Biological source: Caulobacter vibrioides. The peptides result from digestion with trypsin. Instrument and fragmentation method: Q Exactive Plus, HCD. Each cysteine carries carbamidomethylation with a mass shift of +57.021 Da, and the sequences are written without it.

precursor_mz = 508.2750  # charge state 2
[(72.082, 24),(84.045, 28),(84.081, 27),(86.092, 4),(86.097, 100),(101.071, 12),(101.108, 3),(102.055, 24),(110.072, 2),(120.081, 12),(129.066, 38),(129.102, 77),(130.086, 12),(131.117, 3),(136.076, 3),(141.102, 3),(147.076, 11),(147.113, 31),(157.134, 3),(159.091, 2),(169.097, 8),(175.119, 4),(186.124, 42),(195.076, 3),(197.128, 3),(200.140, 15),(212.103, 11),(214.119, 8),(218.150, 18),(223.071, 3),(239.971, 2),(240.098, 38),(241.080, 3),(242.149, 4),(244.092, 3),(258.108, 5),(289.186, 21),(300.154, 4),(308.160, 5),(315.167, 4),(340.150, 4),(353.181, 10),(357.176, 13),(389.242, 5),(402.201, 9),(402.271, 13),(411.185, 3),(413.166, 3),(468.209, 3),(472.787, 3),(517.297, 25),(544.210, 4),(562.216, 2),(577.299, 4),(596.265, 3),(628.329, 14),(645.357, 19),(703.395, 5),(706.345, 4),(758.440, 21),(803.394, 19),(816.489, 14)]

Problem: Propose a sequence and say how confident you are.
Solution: EQLQDLAAK, probability 99%

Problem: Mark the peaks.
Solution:
84.045 immonium E-H2O
84.081 immonium K-NH3
86.097 immonium L/I
101.071 immonium Q
101.108 immonium K
102.055 a(1)
129.102 y(1)-H2O
130.086 y(1)-NH3
147.113 y(1)
200.140 y(2)-H2O
218.150 y(2)
240.098 b(2)-H2O
241.080 b(2)-NH3
242.149 int(QL)
244.092 int(QD)
258.108 b(2)
289.186 y(3)
300.154 int(DLA)
353.181 b(3)-H2O
357.176 int(LQD)
402.271 y(4)
517.297 y(5)
596.265 b(5)-H2O
628.329 y(6)-NH3
645.357 y(6)
758.440 y(7)

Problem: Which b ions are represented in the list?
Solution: b2.

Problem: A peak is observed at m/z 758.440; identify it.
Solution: The annotation at m/z 758.440 is y(7), which stands for the last 7 residues (LQDLAAK), charge 1+.

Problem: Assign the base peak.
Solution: Ion immonium L/I is the peak at m/z 86.097: the immonium ion of leucine or isoleucine.